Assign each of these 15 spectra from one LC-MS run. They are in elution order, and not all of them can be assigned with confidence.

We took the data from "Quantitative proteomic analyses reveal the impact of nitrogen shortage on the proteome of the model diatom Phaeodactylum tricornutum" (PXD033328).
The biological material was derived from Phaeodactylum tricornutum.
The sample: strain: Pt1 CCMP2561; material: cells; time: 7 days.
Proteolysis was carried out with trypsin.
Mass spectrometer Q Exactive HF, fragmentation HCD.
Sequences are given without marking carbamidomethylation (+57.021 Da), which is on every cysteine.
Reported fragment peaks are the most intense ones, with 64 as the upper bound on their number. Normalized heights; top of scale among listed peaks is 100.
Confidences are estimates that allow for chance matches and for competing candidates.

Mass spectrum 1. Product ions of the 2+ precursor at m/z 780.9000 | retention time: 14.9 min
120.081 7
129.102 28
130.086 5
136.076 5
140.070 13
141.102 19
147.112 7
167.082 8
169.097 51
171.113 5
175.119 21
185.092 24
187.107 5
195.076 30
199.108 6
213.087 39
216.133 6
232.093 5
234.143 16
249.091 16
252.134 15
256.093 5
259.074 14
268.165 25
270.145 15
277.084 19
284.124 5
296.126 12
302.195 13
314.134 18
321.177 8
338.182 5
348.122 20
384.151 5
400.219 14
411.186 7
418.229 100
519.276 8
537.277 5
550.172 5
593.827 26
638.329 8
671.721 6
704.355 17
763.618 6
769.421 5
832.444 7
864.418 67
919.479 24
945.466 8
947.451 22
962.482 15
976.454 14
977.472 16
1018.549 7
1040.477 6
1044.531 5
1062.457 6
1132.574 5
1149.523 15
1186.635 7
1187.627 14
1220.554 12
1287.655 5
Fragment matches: -
Possible identities: not identified

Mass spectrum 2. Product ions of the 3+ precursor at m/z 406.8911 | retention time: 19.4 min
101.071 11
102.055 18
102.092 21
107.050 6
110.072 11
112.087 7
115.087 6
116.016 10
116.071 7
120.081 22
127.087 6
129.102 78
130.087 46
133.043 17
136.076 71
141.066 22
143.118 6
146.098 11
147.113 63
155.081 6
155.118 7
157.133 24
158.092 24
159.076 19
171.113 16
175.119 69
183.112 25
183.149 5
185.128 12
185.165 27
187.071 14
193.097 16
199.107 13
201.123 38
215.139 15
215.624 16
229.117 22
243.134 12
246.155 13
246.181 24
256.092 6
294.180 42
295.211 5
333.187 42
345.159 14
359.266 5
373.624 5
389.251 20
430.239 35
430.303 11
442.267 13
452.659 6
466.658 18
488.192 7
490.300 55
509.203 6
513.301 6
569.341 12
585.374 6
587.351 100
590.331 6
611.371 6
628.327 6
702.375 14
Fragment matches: y(1) at 147.113 | y(2) at 246.181 | y(3) at 359.266 | y(4) at 430.303 | y(5) at 590.331 | b(4) at 442.267 | b(5) at 513.301 | b(6) at 628.327 | y(1)-H2O at 129.102 | y(1)-NH3 at 130.087 | b(2)-NH3 at 183.112 | b(3)-H2O at 295.211 | E immonium at 102.055 | C(cam) immonium at 133.043
Possible identities:
- KALEADCAIVK via the M+1 peak (99%)

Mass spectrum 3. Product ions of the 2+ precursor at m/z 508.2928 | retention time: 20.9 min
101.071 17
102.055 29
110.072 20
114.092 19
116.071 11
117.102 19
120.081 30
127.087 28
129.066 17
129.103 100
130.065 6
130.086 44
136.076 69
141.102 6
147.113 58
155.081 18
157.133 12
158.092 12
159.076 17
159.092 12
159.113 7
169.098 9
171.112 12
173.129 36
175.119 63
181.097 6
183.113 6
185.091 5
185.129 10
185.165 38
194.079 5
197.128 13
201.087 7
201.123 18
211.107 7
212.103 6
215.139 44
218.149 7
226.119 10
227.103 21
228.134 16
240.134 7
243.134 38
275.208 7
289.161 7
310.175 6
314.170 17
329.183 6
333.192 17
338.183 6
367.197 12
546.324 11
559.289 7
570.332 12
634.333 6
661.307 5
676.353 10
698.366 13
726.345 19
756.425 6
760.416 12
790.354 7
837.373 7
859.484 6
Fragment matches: -
Possible identities: no reliable match

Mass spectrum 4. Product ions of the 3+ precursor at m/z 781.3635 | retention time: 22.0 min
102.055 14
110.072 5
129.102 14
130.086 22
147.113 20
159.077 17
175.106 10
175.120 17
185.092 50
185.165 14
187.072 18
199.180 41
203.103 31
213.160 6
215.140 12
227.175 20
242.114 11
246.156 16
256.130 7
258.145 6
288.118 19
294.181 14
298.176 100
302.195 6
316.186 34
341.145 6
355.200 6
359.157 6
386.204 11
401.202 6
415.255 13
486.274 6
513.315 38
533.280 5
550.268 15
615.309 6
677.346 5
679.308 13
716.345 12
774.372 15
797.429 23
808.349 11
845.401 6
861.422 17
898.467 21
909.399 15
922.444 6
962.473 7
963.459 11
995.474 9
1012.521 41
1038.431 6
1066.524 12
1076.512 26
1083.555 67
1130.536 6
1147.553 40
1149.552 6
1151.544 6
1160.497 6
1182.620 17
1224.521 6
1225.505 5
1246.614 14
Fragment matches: y(1) at 147.113 | y(4) at 550.268 | y(5) at 679.308 | y(6) at 808.349 | y(7) at 909.399 | b(2) at 227.175 | y(1)-H2O at 129.102 | y(1)-NH3 at 130.086 | y(2)-NH3 at 258.145 | y(3)-NH3 at 386.204 | y(5)-CH4SO at 615.309 | y(7)-CH4SO at 845.401 | a(2) at 199.180 | E immonium at 102.055
Possible identities:
- ILTGEATTGTATGEETEEM[+15.9949]QQK via the M+1 peak (90%)

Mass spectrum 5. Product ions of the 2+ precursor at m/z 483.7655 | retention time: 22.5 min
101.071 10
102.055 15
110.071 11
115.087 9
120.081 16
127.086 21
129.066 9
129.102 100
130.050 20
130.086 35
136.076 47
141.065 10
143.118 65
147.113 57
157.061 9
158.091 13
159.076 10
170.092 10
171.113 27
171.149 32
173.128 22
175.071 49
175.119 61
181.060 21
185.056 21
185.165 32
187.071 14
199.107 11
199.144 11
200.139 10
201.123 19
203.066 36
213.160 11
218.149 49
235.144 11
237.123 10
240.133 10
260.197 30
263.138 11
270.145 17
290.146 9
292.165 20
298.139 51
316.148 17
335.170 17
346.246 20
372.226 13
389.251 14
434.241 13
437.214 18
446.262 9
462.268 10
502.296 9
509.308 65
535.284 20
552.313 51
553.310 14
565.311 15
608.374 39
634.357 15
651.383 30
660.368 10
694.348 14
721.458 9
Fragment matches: y(1) at 147.113 | y(2) at 218.149 | y(3) at 389.251 | y(4) at 552.313 | y(5) at 651.383 | b(2) at 203.066 | b(3) at 316.148 | y(1)-H2O at 129.102 | y(1)-NH3 at 130.086 | y(2)-H2O at 200.139 | y(2)-NH3 at 201.123 | y(3)-NH3 at 372.226 | y(4)-NH3 at 535.284 | y(5)-NH3 at 634.357 | b(2)-H2O at 185.056 | b(3)-H2O at 298.139 | a(2) at 175.071 | internal VYK[+43.0058] at 434.241 | Y immonium at 136.076
Possible identities:
- DSLVYK[+43.0058]AK (90%)

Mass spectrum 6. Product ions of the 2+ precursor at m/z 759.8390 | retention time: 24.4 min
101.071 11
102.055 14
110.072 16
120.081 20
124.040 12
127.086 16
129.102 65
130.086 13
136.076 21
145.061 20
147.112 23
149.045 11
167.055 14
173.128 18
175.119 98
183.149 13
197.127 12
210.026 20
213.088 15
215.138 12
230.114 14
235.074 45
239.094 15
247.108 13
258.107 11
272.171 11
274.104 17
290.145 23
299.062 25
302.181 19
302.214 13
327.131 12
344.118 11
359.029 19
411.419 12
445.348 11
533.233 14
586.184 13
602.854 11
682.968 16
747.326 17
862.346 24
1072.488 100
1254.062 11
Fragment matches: y(1) at 175.119 | y(2) at 290.145 | y(4) at 533.233 | y(6) at 747.326 | y(7) at 862.346 | y(9) at 1072.488 | b(2) at 145.061 | b(3) at 274.104 | b(4)-H2O at 327.131 | internal GEA at 258.107 | Q immonium at 101.071 | E immonium at 102.055
Possible identities:
- SGEATPIDVDQDDR via the M+1 peak (99%)

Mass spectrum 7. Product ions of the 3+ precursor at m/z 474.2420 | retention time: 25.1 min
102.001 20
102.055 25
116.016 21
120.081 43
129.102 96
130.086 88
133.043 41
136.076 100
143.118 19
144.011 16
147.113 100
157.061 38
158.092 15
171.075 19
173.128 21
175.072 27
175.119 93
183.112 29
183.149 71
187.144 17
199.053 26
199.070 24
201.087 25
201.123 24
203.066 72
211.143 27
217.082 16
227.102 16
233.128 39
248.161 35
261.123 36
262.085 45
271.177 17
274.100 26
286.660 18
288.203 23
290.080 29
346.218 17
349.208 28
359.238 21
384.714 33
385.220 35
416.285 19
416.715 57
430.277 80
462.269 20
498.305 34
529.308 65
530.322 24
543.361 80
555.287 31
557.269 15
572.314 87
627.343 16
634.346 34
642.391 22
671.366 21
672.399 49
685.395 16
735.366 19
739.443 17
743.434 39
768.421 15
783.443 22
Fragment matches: y(1) at 147.113 | y(2) at 248.161 | y(3) at 349.208 | y(6) at 634.346 | b(2) at 290.080 | y(1)-H2O at 129.102 | y(1)-NH3 at 130.086 | a(1) at 133.043 | a(2) at 262.085 | E immonium at 102.055
Possible identities:
- CELIRN[+0.9840]GIDTTK (70%)
- something else (30%)

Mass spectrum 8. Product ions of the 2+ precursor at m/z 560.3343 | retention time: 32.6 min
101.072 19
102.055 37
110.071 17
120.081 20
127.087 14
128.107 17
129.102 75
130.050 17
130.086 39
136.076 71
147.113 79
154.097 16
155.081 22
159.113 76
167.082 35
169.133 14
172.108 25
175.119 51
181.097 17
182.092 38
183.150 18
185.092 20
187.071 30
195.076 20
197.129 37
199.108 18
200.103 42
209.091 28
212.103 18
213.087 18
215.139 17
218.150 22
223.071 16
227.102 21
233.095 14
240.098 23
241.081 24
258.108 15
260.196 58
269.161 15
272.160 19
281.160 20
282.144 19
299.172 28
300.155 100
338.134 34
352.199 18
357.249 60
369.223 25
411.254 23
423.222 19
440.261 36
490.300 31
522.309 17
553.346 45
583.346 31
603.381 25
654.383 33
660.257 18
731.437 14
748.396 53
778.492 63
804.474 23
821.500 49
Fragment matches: y(1) at 175.119 | y(3) at 369.223 | y(4) at 440.261 | y(5) at 553.346 | y(7) at 821.500 | y(7)²⁺ at 411.254 | b(2) at 200.103 | b(3) at 299.172 | y(3)-NH3 at 352.199 | y(7)-NH3 at 804.474 | b(2)-H2O at 182.092 | b(3)-H2O at 281.160 | b(3)-NH3 at 282.144 | a(1) at 101.072 | a(2) at 172.108
Possible identities:
- QAVPK[+43.0058]IAPPR (90%)

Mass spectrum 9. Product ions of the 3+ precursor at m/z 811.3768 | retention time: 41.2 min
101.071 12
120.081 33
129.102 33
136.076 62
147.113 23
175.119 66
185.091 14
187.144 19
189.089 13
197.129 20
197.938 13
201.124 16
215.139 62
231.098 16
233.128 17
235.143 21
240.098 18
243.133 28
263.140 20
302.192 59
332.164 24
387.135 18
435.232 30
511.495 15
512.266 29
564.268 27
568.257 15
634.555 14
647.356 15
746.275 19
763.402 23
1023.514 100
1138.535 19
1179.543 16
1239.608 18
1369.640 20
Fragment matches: y(1) at 175.119 | y(3) at 435.232 | y(4) at 564.268 | y(6) at 763.402 | y(8) at 1023.514 | y(8)²⁺ at 512.266 | y(9) at 1138.535 | y(10) at 1239.608 | b(2) at 243.133 | a(2) at 215.139 | internal ET at 231.098 | Q immonium at 101.071 | Y immonium at 136.076
Possible identities:
- IEEQM[+15.9949]ATLEETDPYAKEPYR via the M+3 peak (80%)
- IEEQ[+0.9840]M[+15.9949]ATLEETDPYAKEPYR via the M+2 peak (10%)
The 1 Da shift has two readings: isotope or deamidation.

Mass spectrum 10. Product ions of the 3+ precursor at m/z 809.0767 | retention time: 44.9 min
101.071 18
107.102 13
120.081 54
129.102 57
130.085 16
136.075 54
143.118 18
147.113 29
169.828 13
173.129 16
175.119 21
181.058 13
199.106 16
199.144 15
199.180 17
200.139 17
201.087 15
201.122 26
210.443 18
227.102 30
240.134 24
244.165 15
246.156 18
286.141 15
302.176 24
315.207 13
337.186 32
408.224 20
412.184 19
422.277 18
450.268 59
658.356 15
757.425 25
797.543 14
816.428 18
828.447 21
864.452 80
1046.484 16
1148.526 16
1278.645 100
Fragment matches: y(1) at 175.119 | y(2) at 246.156 | y(6) at 658.356 | y(7) at 757.425 | y(8) at 828.447 | y(12) at 1278.645 | y(17)²⁺ at 864.452 | internal PAA at 240.134 | internal APPA at 337.186 | internal PEGQ at 412.184 | internal PPAAI at 450.268 | Q immonium at 101.071
Possible identities:
- VDPEGQAPPAAIPESHAVSVPEAR via the M+1 peak (90%)

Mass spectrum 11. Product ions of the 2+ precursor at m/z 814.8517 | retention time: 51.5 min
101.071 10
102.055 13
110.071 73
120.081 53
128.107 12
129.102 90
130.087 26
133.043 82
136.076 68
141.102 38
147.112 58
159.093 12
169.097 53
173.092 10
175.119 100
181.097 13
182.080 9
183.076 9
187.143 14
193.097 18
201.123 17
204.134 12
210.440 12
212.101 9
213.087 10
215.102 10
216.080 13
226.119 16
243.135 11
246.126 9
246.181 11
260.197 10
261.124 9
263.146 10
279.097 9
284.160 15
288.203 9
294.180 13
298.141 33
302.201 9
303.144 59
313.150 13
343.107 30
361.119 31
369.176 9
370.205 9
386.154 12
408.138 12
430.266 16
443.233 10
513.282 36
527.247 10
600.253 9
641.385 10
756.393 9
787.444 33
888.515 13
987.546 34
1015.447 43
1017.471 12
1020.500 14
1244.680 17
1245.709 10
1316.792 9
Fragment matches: y(2) at 303.144 | y(4) at 513.282 | y(5) at 641.385 | y(6) at 756.393 | y(8) at 1020.500 | b(3) at 361.119 | b(2)-H2O at 183.076 | b(3)-H2O at 343.107 | a(1) at 102.055 | a(2) at 173.092 | H immonium at 110.071 | F immonium at 120.081 | C(cam) immonium at 133.043 | Y immonium at 136.076
Possible identities:
- EACMDTYDKPIHF via the M+2 peak (99%)

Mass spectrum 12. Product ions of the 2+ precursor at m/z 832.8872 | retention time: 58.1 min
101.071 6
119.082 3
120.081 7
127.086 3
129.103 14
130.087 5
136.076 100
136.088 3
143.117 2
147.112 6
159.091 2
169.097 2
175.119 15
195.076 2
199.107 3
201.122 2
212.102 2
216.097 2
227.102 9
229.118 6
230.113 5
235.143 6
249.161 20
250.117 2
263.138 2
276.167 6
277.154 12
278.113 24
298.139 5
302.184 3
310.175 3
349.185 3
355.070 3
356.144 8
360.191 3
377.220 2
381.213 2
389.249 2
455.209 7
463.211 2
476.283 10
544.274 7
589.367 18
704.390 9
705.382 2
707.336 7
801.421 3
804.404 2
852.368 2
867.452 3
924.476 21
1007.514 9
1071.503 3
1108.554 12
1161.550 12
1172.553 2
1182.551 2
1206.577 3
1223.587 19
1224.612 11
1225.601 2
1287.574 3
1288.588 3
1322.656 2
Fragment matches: y(1) at 175.119 | y(2) at 276.167 | y(3) at 389.249 | y(4) at 476.283 | y(5) at 589.367 | y(6) at 704.390 | y(7) at 867.452 | y(8) at 924.476 | y(9) at 1071.503 | y(10) at 1172.553 | y(11) at 1287.574 | b(3) at 278.113 | y(9)-CH4SO at 1007.514 | y(10)-CH4SO at 1108.554 | y(11)-CH4SO at 1223.587 | y(12)-CH4SO at 1322.656 | a(3) at 250.117 | internal IS at 201.122 | internal DI at 229.118 | internal YV-CO at 235.143 | internal YV at 263.138 | Y immonium at 136.076 | y(11) isotope at 1288.588
Possible identities:
- GGYVDTM[+15.9949]GYDISLTR via the M+1 peak (99%)

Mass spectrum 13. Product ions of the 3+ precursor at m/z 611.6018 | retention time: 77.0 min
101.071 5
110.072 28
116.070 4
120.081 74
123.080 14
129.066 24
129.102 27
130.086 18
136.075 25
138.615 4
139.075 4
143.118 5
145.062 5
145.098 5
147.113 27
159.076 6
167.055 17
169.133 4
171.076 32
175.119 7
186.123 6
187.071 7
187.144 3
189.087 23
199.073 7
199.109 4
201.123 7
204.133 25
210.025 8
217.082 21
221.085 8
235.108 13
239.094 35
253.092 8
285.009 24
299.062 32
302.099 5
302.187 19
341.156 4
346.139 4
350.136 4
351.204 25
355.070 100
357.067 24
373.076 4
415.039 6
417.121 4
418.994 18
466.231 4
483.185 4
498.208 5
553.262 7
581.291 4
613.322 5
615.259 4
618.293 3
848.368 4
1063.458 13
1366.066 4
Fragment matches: y(1) at 147.113 | y(2) at 204.133 | y(3) at 351.204 | y(4) at 466.231 | y(5) at 553.262 | y(9) at 1063.458 | b(2) at 217.082 | y(1)-H2O at 129.102 | y(1)-NH3 at 130.086 | y(2)-H2O at 186.123 | b(2)-H2O at 199.073 | a(2) at 189.087 | internal DAD at 302.099 | internal FSD at 350.136 | H immonium at 110.072 | F immonium at 120.081
Possible identities:
- TDADDIHDTFFSDFGK via the M+2 peak (90%)

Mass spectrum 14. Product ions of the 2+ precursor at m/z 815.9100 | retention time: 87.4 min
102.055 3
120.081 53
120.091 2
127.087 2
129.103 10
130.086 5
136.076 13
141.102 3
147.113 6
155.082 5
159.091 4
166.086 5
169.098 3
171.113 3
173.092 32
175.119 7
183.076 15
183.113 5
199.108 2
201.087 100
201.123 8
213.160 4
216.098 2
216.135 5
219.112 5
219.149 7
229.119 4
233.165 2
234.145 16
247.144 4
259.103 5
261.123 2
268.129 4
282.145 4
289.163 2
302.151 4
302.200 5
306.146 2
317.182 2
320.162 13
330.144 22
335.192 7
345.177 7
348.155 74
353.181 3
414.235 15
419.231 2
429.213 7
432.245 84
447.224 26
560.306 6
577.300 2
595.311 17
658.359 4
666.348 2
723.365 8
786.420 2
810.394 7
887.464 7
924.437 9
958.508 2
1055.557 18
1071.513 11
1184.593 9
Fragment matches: y(1) at 147.113 | y(2) at 234.145 | y(3) at 335.192 | y(4) at 432.245 | y(5) at 595.311 | y(6) at 666.348 | y(7) at 723.365 | y(8) at 810.394 | y(9) at 924.437 | y(10) at 1071.513 | y(11) at 1184.593 | b(2) at 201.087 | b(3) at 348.155 | b(4) at 447.224 | b(5) at 560.306 | y(1)-H2O at 129.103 | y(1)-NH3 at 130.086 | y(2)-H2O at 216.135 | y(3)-H2O at 317.182 | y(4)-H2O at 414.235 | y(5)-H2O at 577.300 | y(7)-H2O²⁺ at 353.181 | b(2)-H2O at 183.076 | b(3)-H2O at 330.144 | b(4)-H2O at 429.213 | a(1) at 102.055 | a(2) at 173.092 | a(3) at 320.162 | a(4) at 419.231 | internal PT-CO at 171.113 | internal PT at 199.108 | internal VL at 213.160 | internal SGA at 216.098 | internal AF at 219.112 | internal FV-CO at 219.149 | internal FV at 247.144 | internal NSG at 259.103 | internal YP at 261.123 | F immonium at 120.081 | Y immonium at 136.076
Possible identities:
- [+42.0106]-SAFVLFNSGAYPTSK (85%)
- something else (15%)

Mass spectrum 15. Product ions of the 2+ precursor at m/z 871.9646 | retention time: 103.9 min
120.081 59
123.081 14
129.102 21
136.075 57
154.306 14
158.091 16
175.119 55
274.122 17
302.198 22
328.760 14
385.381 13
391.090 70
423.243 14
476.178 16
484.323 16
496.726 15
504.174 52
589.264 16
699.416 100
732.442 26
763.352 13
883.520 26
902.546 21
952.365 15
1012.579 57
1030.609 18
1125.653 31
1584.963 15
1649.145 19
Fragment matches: y(1) at 175.119 | y(4) at 484.323 | y(7) at 699.416 | y(10) at 1012.579 | y(11) at 1125.653 | b(2) at 274.122 | b(4) at 504.174 | y(1)-NH3 at 158.091 | a(4) at 476.178 | internal CDD at 391.090
Possible identities:
- ICDDILEAIGGTPLVR via the M+1 peak (99%)